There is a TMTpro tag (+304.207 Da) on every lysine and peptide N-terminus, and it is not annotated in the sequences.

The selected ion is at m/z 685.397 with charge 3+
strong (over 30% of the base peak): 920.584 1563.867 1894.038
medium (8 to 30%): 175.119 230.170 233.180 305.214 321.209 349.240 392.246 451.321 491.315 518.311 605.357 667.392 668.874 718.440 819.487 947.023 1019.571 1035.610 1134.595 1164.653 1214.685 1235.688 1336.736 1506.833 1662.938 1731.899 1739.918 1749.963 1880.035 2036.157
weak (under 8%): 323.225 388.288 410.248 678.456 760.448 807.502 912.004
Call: SVGGLTAEDIEKAR (confidence 0.99)
Modified residues: only the fixed ones
Monoisotopic mass: 2053.1665 Da
Matched intensity: 54%
Cleavages seen: 12 of 13
Protein's organism: Mus musculus
Observed mass: 2053.169 Da
Specificity: one end was not made by the enzyme
Residues whose order the peaks leave open: K12-A13
Identified fragments: 175.12: y1; 678.46: y3; 807.50: y4; 920.58: y5; 1035.61: y6; 518.31: y6^2+; 1164.65: y7; 1235.69: y8; 1336.74: y9; 668.87: y9^2+; 1506.83: y11; 1563.87: y12; 1662.94: y13; 392.25: b1; 491.32: b2; 605.36: b4; 718.44: b5; 819.49: b6; 1019.57: b8; 1134.60: b9; 305.21: intact tag

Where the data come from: The sample under study is from Mus musculus. Sample conditions: strain: C57BL/6J; genotype: wild type; mixed in run: ages 6, 15, 24 and 30 months. The protein sample was treated with trypsin for digestion. Acquired on Orbitrap Fusion Lumos.